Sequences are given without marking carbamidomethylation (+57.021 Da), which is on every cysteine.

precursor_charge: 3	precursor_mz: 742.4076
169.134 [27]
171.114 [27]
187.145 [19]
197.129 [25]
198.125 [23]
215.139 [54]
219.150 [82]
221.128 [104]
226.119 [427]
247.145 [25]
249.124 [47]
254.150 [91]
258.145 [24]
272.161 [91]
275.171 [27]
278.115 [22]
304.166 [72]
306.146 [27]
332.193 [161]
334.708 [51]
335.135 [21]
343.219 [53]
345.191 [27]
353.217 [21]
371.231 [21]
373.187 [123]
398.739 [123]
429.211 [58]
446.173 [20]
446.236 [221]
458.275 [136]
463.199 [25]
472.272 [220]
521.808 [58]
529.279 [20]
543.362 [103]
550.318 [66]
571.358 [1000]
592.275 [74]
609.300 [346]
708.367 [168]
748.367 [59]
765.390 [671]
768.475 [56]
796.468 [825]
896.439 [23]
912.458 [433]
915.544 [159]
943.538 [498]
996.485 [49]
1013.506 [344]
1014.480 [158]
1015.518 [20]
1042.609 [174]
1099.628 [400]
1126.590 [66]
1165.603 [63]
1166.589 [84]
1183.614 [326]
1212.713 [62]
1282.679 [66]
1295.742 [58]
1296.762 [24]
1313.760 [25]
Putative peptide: RSTILPQFVGLTFGVYNGQK [very high]
PTMs: none
Formula: C103H161N27O28
Monoisotopic mass: 2224.2004 Da
Precursor error: +0.2 ppm
Explained intensity: 96%
Cleavages seen: 16 of 19
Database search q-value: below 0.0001
Source protein: Small ribosomal subunit protein uS19 (rpsS, A1B031)
Location: 37-56
Organism: Paracoccus denitrificans
Neutral mass: 2224.201 Da
Ion assignments: internal GL at 171.114, internal TI-CO at 187.145, internal TI-H2O at 197.129, internal PQ-CO at 198.125, internal TI at 215.139, internal FV-CO at 219.150, b4-NH3^2 at 221.128, internal PQ at 226.119, internal FV at 247.145, internal TF at 249.124, internal GLT-H2O at 254.150, y2-NH3 at 258.145, internal GLT at 272.161, y2 at 275.171, internal YN at 278.115, internal FVG at 304.166, internal TFG at 306.146, y3 at 332.193, b6^2 at 334.708, internal YNG at 335.135, b3 at 345.191, internal VGLT at 371.231, internal PQF at 373.187, b7^2 at 398.739, y4-NH3 at 429.211, y4 at 446.236, b4 at 458.275, b8^2 at 472.272, b9^2 at 521.808, internal PQFVG at 529.279, a5 at 543.362, b10^2 at 550.318, b5 at 571.358, y5-NH3 at 592.275, y5 at 609.300, y6 at 708.367, y7-NH3 at 748.367, y7 at 765.390, a7 at 768.475, b7 at 796.468, y8 at 912.458, a8 at 915.544, b8 at 943.538, y9-NH3 at 996.485, y9 at 1013.506, b9 at 1042.609, b10 at 1099.628, y10 at 1126.590, y11-H2O at 1165.603, y11-NH3 at 1166.589, y11 at 1183.614, b11 at 1212.713, y12 at 1282.679, b12-H2O at 1295.742, b12 at 1313.760

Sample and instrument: The origin of the sample is Paracoccus denitrificans PD1222. Experimental condition: strain: PD1222; material: cells; time: mid-exponential phase; extract: SDS lysate, tryptic peptides (SP3). The proteins were cleaved with trypsin. Acquisition was done on Q Exactive.